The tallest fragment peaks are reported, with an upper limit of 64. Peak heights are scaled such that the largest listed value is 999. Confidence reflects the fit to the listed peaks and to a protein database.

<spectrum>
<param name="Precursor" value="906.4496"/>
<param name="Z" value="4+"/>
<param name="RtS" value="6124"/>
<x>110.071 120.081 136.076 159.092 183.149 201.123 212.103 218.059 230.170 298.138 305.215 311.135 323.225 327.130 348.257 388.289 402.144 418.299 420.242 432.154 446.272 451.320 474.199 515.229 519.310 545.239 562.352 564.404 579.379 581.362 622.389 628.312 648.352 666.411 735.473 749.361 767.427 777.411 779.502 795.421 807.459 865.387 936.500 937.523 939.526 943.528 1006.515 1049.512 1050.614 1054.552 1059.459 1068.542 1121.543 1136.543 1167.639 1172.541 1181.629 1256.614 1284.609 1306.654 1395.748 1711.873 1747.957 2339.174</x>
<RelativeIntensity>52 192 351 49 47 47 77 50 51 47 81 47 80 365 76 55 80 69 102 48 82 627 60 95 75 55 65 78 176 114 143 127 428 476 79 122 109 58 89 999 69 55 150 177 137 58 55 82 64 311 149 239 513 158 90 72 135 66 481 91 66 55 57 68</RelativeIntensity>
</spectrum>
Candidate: (tmtpro)-DVEFPNDYPSGC(cam)LLGC(cam)VDLIDC(cam)LSQK(tmtpro) (99%)
PTMs: a TMTpro tag on the N-terminus, carbamidomethylation on C12, carbamidomethylation on C16, carbamidomethylation on C22 and a TMTpro tag on K26
Theoretical neutral mass: 3621.7650 Da
Intensity explained: 70%
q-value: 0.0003
Protein match: Thyroid hormone receptor interactor 4 (Trip4, A0ABK0LWZ7)
Neutral mass: 3621.769 Da
Peak identities: 795.421 = b4, 451.320 = y1, 1121.543 = b7, 1284.609 = b8, 666.411 = y3, 648.352 = b3, 327.130 = internal PND, 136.076 = Y immonium, 1054.552 = y6, 120.081 = F immonium, 579.379 = y2, 939.526 = y5, 628.312 = internal PSGC(cam)LL, 767.427 = a4, 420.242 = b1, 515.229 = internal PSGC(cam)L, 1167.639 = y7, 779.502 = y4, 305.215 = intact tag, 402.144 = internal PSGC(cam), 212.103 = internal PN, 519.310 = b2, 2339.174 = y18, 1395.748 = y9, 1256.614 = a8, 562.352 = y2-17, 474.199 = internal FPND, 777.411 = b4-18, 1006.515 = b6, 1711.873 = y12, 218.059 = internal GC(cam), 432.154 = internal GC(cam)VD, 201.123 = internal LS

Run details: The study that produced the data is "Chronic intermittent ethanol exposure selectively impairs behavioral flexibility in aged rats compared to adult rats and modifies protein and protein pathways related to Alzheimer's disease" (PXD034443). Biological source: Rattus norvegicus. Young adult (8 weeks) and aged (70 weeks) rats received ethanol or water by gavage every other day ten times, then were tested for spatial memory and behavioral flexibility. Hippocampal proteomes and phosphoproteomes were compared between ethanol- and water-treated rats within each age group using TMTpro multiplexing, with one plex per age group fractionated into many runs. Sample conditions: material: hippocampus; time: young adult (8 weeks old at start); tmt mix: ethanol gavage and water gavage rats; fraction: 24. Peptides were generated by digestion with trypsin. The mass spectrometer was Q Exactive HF.